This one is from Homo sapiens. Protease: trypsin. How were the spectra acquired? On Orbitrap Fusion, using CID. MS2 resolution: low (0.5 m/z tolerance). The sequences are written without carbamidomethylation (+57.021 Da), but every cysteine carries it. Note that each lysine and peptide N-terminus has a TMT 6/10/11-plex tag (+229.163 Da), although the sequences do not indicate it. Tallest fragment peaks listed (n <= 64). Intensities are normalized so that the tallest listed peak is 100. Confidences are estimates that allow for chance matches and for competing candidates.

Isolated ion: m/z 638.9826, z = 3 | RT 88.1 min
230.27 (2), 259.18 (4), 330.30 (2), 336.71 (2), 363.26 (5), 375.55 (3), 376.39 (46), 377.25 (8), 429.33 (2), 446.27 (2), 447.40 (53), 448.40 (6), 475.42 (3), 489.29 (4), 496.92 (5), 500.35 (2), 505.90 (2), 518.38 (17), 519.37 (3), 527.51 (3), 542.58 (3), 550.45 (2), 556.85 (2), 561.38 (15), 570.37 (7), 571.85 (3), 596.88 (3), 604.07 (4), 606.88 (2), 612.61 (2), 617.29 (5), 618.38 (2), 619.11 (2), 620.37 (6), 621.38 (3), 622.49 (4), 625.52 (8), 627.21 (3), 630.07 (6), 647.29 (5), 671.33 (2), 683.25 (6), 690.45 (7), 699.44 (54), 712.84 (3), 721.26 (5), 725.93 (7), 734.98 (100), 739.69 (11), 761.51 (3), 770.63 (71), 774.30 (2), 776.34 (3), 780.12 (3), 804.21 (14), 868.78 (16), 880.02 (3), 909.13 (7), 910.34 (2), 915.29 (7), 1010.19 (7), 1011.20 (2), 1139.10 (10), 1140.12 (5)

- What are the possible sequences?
  WGFCETEEEAAK
Confidence: very high, 99%

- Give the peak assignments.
  y1: 376.39
y1 iso1: 377.25
y2: 447.40
y2 iso1: 448.40
y3-H2O: 500.35
b6(2+): 505.90
y3: 518.38
y3 iso1: 519.37
b7-H2O(2+): 561.38
b7(2+): 570.37
b3: 620.37
y4: 647.29
b9(2+): 699.44
b10(2+): 734.98
b11(2+): 770.63
y5: 776.34

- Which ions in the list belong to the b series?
  b3, b6, b7, b9, b10 and b11.

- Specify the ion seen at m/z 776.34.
  You are looking at y5 at m/z 776.34, which corresponds to the last 5 residues (EEAAK), charge 1+.

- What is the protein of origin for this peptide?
  Protein sel-1 homolog 1 (SEL1L, Q9UBV2), residues 165 to 176.

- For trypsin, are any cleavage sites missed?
  Missed sites: 0.